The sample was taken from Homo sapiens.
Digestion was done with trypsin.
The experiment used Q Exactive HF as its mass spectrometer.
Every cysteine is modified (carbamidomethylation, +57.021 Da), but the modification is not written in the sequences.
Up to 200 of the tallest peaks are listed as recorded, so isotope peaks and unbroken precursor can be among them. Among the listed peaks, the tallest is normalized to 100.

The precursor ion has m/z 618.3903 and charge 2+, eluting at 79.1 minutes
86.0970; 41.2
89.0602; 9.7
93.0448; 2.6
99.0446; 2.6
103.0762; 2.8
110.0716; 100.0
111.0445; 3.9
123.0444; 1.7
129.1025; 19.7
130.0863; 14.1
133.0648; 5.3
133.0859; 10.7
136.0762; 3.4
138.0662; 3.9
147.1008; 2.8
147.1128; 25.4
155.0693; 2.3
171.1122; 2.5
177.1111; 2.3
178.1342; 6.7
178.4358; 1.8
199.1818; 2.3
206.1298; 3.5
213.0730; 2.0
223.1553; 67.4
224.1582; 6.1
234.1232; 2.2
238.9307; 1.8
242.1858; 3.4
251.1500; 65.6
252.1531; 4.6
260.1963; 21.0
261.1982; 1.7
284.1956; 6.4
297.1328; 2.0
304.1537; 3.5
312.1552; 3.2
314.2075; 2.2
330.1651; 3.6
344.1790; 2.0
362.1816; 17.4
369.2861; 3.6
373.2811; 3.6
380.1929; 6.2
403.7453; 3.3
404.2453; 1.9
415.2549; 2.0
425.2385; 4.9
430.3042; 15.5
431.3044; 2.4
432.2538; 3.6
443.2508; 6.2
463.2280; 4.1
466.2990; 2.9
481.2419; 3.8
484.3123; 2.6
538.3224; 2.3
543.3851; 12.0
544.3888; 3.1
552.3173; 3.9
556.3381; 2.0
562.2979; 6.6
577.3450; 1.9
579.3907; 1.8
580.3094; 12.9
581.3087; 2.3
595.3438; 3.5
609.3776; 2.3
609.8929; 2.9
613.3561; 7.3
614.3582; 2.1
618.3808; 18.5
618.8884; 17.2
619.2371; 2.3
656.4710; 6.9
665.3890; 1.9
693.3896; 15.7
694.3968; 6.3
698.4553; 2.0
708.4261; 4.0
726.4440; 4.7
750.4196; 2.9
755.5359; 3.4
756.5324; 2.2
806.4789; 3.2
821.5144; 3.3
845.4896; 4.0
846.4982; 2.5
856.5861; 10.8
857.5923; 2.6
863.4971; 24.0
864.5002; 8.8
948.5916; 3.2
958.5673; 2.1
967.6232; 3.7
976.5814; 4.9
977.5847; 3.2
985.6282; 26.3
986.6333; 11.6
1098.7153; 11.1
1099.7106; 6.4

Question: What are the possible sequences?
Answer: HLETVILGLLK [almost certain]

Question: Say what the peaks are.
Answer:
m/z 110.0716: imm. H
m/z 223.1553: a2
m/z 251.1500: b2
m/z 86.0970: imm. L/I
m/z 985.6282: y9
m/z 147.1128: y1
m/z 863.4971: b8
m/z 260.1963: y2
m/z 129.1025: y1-H2O
m/z 362.1816: b3-H2O
m/z 693.3896: b6
m/z 430.3042: y4
m/z 130.0863: y1-NH3
m/z 580.3094: b5
m/z 543.3851: y5
m/z 986.6333: y9 13C
m/z 1098.7153: y10
m/z 856.5861: y8
m/z 864.5002: b8 13C
m/z 656.4710: y6
m/z 562.2979: b5-H2O
m/z 1099.7106: y10 13C
m/z 284.1956: internal ILG
m/z 694.3968: b6 13C
m/z 443.2508: internal LETV
m/z 380.1929: b3
m/z 224.1582: a2 13C
m/z 976.5814: b9
m/z 252.1531: b2 13C
m/z 463.2280: b4-H2O
m/z 845.4896: b8-H2O
m/z 552.3173: a5
m/z 481.2419: b4
m/z 967.6232: y9-H2O
m/z 373.2811: y3
m/z 432.2538: b8^2
m/z 330.1651: internal ETV
m/z 242.1858: y2-H2O
m/z 755.5359: y7
m/z 403.7453: b7^2
m/z 977.5847: b9 13C
m/z 948.5916: a9
m/z 312.1552: internal ETV-H2O
m/z 806.4789: b7
m/z 544.3888: y5 13C
m/z 484.3123: y9-H2O^2
m/z 857.5923: y8 13C
m/z 846.4982: b8-H2O 13C
m/z 171.1122: internal LG
m/z 431.3044: y4 13C
m/z 609.3776: prec-H2O^2
m/z 581.3087: b5 13C
m/z 756.5324: y7 13C
m/z 314.2075: internal TVI
m/z 958.5673: b9-H2O
m/z 344.1790: internal LET
m/z 404.2453: b7^2 13C
m/z 261.1982: y2 13C

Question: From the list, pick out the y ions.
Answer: y1, y2, y3, y4, y5, y6, y7, y8, y9 and y10.

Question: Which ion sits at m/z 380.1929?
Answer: Assignment for m/z 380.1929: b3, i.e. the first 3 residues (HLE), charge 1+.

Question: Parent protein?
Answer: Annexin A2 (ANXA2, P07355), residues 94 to 104 (other genes whose proteins hold it: 1).